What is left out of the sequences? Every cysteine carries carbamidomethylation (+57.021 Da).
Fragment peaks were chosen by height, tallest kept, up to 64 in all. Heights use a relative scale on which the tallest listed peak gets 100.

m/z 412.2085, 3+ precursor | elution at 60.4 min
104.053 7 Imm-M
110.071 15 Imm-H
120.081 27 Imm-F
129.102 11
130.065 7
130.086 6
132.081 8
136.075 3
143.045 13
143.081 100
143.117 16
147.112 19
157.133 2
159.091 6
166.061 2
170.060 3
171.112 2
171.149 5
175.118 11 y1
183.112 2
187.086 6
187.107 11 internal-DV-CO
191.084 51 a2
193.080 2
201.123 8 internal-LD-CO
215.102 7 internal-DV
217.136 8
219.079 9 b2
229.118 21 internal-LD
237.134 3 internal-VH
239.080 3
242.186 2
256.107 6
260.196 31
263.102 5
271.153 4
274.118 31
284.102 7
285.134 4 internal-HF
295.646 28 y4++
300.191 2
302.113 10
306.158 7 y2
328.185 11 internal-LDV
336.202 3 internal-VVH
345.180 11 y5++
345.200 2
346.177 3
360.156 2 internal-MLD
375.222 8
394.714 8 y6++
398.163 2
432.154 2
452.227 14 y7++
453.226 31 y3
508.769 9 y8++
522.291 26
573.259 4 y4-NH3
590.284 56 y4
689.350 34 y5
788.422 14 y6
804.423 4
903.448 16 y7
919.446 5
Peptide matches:
1. SMLDVVHFMR [0.99]
Modified residues: none; Monoisotopic mass: 1233.5998 Da; Error: +3.1 ppm; Matched intensity: 53%; Bonds covered: 8 of 9; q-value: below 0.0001; From protein: Probable protein disulfide-isomerase A4 isoform X1 (LOC116305047, A0A6P8IXX3); Order not shown by the fragments: S1-M2

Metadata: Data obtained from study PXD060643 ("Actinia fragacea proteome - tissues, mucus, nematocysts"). Taxon: Actinia fragacea. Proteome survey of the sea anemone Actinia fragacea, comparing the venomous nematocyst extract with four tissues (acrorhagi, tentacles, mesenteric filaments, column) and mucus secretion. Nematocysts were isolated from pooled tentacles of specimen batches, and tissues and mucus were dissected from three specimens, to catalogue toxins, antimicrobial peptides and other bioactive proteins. Conditions of this sample: material: nematocysts; extract: SDT buffer protein extract, trypsin digest. Protein cleavage by trypsin. Instrument | Q Exactive HF.